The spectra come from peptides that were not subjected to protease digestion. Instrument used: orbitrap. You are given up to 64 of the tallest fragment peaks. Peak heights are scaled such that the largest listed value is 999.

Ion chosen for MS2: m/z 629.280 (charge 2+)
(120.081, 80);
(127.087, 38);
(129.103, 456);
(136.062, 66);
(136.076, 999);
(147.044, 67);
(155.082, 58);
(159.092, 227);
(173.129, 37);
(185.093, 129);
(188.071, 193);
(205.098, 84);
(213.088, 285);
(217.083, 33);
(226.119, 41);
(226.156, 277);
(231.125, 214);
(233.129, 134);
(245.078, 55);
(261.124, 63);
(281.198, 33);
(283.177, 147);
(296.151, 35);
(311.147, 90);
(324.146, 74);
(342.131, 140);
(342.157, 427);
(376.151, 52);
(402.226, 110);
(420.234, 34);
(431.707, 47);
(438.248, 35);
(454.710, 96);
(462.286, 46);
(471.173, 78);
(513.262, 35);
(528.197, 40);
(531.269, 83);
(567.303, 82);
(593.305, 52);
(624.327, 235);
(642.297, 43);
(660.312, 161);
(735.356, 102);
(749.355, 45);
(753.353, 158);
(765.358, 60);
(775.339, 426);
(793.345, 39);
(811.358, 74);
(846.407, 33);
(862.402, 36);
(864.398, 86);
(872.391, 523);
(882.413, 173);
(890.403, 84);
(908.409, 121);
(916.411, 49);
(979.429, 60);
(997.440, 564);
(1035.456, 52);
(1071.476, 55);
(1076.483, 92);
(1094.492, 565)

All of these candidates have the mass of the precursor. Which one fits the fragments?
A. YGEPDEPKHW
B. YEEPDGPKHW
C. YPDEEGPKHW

Option: C; peptide: YPDEEGPKHW. b and y ions that find a matching peak: 8 for A, 6 for B and 10 for C.

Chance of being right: 0.99
Annotated peaks: internal GP-CO 127.087 | Y immonium 136.076 | internal GP 155.082 | W immonium 159.092 | internal PD-CO 185.093 | y1 205.098 | internal PD 213.088 | internal DE-CO 217.083 | internal PK 226.156 | a2 233.129 | internal DE 245.078 | b2 261.124 | internal GPK 283.177 | y2-H2O 324.146 | internal PDE 342.131 | y2 342.157 | b3 376.151 | internal GPKH 420.234 | internal PDEE 471.173 | internal PDEEG 528.197 | y4 567.303 | y5 624.327 | y6-H2O 735.356 | y7-H2O 864.398 | y7 882.413 | b8 916.411 | y8-H2O 979.429 | y8 997.440 | b9-H2O 1035.456 | y9-H2O 1076.483 | y9 1094.492